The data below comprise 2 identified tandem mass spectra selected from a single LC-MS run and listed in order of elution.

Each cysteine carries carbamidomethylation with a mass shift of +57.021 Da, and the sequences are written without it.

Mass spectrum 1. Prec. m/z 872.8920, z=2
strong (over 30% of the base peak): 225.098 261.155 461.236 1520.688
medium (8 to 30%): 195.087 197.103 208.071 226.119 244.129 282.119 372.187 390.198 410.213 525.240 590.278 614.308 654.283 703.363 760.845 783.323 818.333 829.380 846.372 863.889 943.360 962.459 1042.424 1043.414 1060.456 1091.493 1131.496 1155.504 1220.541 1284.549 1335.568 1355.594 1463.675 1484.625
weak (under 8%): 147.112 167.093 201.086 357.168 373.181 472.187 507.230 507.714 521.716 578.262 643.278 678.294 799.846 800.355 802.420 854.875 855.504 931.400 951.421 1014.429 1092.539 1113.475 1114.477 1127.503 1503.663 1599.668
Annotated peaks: 147.112 (y1 +K), 261.155 (y2 +N), 390.198 (y3 +E), 461.236 (y4 +A), 590.278 (y5 +E), 703.363 (y6 +L), 802.420 (y7 +V), 962.459 (y8 +C), 1091.493 (y9 +E), 1220.541 (y10 +E), 1335.568 (y11 +D), 1463.675 (y12 +K), 1520.688 (y13 +G), 760.845 (y13++), 829.380 (y14++ +H), 225.098 (b2 +SH), 282.119 (b3 +G), 410.213 (b4 +K), 525.240 (b5 +D), 654.283 (b6 +E), 783.323 (b7 +E), 943.360 (b8 +C), 472.187 (b8++), 1042.424 (b9 +V), 521.716 (b9++), 1155.504 (b10 +L), 578.262 (b10++), 1284.549 (b11 +E), 1355.594 (b12 +A), 678.294 (b12++), 1484.625 (b13 +E), 799.846 (b14++ +N), 244.129 (y2-NH3), 372.187 (y3-H2O), 1503.663 (y13-NH3), 507.230 (b5-H2O), 197.103 (a2), 1014.429 (a9), 863.889 (p-H2O++), 167.093 (HG-CO internal), 195.087 (HG internal), 201.086 (EA internal), 800.355 (b14++ isotope)
Top hit: SHGKDEECVLEAENK, near certain
Modifications: only the fixed ones; Chemical formula: C70H113N21O29S; Order not fixed by the main ion series: none

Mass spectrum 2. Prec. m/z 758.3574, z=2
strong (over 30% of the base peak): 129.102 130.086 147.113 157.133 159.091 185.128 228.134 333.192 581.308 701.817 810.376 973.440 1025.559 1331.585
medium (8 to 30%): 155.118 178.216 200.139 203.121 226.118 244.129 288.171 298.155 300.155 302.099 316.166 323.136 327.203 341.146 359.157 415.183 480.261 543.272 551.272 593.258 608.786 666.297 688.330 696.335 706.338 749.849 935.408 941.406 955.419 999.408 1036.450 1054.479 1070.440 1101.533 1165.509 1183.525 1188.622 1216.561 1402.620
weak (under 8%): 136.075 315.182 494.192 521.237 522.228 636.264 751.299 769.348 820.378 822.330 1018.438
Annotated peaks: 147.113 (y1 +K), 333.192 (y2 +W), 480.261 (y3 +F), 581.308 (y4 +T), 696.335 (y5 +D), 810.376 (y6 +N), 973.440 (y7 +Y), 1101.533 (y8 +K), 551.272 (y8++), 1216.561 (y9 +D), 608.786 (y9++), 1331.585 (y10 +D), 666.297 (y10++), 1402.620 (y11 +A), 701.817 (y11++), 185.128 (b2 +IA), 300.155 (b3 +D), 415.183 (b4 +D), 543.272 (b5 +K), 706.338 (b6 +Y), 820.378 (b7 +N), 935.408 (b8 +D), 1036.450 (b9 +T), 1183.525 (b10 +F), 129.102 (y1-H2O), 130.086 (y1-NH3), 315.182 (y2-H2O), 316.166 (y2-NH3), 688.330 (b6-H2O), 1018.438 (b9-H2O), 1165.509 (b10-H2O), 157.133 (a2), 749.849 (p-NH3++), 244.129 (DK internal), 302.099 (ADD internal), 359.157 (DDK internal), 521.237 (DKYN internal), 136.075 (immonium Y), 159.091 (immonium W)
Top hit: IADDKYNDTFWK, near certain
Modifications: none; Chemical formula: C70H98N16O22; Order not fixed by the main ion series: none

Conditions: Species sampled: Homo sapiens. Conditions of this sample: material: retinal pigment epithelium, organelle-enriched fraction; clinical group: no AMD (Minnesota Grading System stage 1). Digest: trypsin. Acquisition was done on Orbitrap Fusion Lumos.